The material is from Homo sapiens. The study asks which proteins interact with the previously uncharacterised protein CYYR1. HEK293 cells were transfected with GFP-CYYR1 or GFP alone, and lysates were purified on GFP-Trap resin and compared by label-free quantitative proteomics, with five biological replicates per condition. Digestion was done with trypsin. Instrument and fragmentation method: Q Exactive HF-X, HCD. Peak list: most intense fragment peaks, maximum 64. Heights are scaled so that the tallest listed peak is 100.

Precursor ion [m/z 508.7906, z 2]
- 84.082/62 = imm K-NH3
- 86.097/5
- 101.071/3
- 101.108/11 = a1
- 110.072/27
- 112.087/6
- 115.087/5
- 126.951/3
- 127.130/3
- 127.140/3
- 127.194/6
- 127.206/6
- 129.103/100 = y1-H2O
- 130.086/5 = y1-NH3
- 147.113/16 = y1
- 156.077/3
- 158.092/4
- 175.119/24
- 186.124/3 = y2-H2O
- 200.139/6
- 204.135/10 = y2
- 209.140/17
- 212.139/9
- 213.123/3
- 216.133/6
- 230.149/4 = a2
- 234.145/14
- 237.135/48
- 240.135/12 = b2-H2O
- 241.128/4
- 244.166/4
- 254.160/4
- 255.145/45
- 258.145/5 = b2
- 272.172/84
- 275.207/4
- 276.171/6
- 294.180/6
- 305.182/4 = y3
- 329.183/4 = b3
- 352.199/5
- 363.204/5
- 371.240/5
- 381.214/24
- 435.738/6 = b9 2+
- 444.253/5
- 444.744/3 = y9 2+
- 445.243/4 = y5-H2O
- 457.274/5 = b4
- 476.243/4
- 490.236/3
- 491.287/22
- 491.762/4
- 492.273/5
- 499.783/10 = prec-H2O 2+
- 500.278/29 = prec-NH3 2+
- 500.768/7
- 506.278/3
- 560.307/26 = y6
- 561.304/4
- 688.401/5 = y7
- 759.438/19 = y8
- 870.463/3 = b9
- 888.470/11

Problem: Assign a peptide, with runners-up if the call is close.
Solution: KEAKPSATGK (99%)

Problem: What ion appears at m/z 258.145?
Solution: Peak at m/z 258.145, assigned b2: the first 2 residues (KE), charge 1+.

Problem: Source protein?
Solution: G2/mitotic-specific cyclin-B1 (CCNB1, P14635), residues 64 to 73.